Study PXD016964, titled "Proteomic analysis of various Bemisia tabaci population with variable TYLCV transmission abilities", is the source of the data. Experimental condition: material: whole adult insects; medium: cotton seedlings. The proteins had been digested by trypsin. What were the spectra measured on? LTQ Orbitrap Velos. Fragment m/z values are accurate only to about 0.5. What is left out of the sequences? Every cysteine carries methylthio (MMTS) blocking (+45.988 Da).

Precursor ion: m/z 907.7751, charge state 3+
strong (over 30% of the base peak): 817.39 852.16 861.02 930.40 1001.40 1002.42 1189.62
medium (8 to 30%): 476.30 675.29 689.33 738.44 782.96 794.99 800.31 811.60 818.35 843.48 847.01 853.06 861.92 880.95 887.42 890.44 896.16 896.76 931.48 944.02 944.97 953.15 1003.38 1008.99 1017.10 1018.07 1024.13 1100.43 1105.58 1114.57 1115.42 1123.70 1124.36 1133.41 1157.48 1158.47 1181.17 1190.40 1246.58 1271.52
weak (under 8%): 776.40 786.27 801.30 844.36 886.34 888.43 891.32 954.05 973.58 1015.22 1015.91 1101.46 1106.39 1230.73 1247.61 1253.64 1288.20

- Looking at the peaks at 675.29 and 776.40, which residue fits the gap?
  Peak-to-peak difference 101.11; matches threonine (T), residue mass 101.05.

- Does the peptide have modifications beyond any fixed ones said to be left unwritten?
  Yes. What should be reported: oxidation on M13.

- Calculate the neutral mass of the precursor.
  2720.303 Da, from (m/z − 1.00728) × 3.

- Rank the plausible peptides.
  SKQPAYTNQDLGM(ox)NGVAIQNVDVDK [high, 99%]

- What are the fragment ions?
  m/z 476.30: y4
m/z 675.29: b6
m/z 689.33: y6
m/z 738.44: y14 2+
m/z 776.40: b7
m/z 782.96: b14 2+
m/z 794.99: y15 2+
m/z 800.31: y7-NH3
m/z 801.30: y7-NH3 isotope
m/z 811.60: b15 2+
m/z 817.39: y7
m/z 818.35: y7 isotope
m/z 852.16: y16 2+ or b16-H2O 2+
m/z 861.02: b16 2+
m/z 887.42: b17-H2O 2+
m/z 890.44: b8
m/z 891.32: b8 isotope
m/z 930.40: y8
m/z 931.48: y8 isotope
m/z 944.02: b18-H2O 2+
m/z 953.15: b18 2+
m/z 973.58: y18 2+
m/z 1001.40: y9
m/z 1002.42: y9 isotope
m/z 1017.10: b19 2+
m/z 1024.13: y19 2+
m/z 1100.43: y10
m/z 1101.46: y10 isotope
m/z 1105.58: y20 2+
m/z 1114.57: b21-H2O 2+
m/z 1123.70: b21 2+
m/z 1133.41: b10
m/z 1157.48: y11
m/z 1158.47: y11 isotope
m/z 1181.17: b22 2+
m/z 1189.62: y22 2+
m/z 1230.73: b23 2+
m/z 1246.58: b11
m/z 1247.61: b11 isotope
m/z 1271.52: y12
m/z 1288.20: b24 2+

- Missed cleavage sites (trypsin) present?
  Missed cleavages: 1; C-terminal to K2.

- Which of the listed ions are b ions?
  b6, b7, b8, b10, b11, b14, b15, b16, b18, b19, b21, b22, b23 and b24.

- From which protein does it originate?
  Hexamerin (A0A2D0YV46), residues 533 to 557 (shared; other genes: 1).

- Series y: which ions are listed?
  y4, y6, y7, y8, y9, y10, y11, y12, y14, y15, y18, y19, y20 and y22.